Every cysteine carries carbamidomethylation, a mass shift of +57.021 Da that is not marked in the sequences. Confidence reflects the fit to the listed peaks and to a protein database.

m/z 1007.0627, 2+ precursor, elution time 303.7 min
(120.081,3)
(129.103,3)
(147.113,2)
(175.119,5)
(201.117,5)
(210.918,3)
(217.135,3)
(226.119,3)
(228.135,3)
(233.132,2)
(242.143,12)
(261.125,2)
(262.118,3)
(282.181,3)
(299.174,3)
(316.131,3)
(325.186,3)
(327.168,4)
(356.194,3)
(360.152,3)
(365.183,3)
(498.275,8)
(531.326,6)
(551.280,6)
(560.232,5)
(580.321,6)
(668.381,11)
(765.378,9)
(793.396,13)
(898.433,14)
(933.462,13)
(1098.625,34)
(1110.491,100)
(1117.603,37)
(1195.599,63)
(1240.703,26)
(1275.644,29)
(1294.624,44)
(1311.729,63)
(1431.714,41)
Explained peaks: 147.11 is y1 | 1098.63 is y10 | 1240.70 is y12 | 1311.73 is y13 | 129.10 is y1-H2O | 217.14 is a2 | 299.17 is internal-AVQ | 356.19 is internal-VQQ
Best hit: LMSTGVIAAAVQQVQQAVAK (0.60)
Measured neutral mass: 2012.111 Da

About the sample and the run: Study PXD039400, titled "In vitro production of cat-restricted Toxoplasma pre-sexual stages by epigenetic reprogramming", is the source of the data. Organisms in this study: Homo sapiens and Toxoplasma gondii RH. Experimental condition: strain: RH AP2XII-1 mAID / AP2XI-2 mAID; material: infected human foreskin fibroblast cells; genotype: AP2XII-1 and AP2XI-2 conditional double knockdown (auxin-inducible degron); treatment: indole-3-acetic acid (AP2 depletion); time: 48 h; medium: DMEM with 10% fetal bovine serum. Cleavage enzyme: trypsin. The experiment used Q Exactive HF as its mass spectrometer.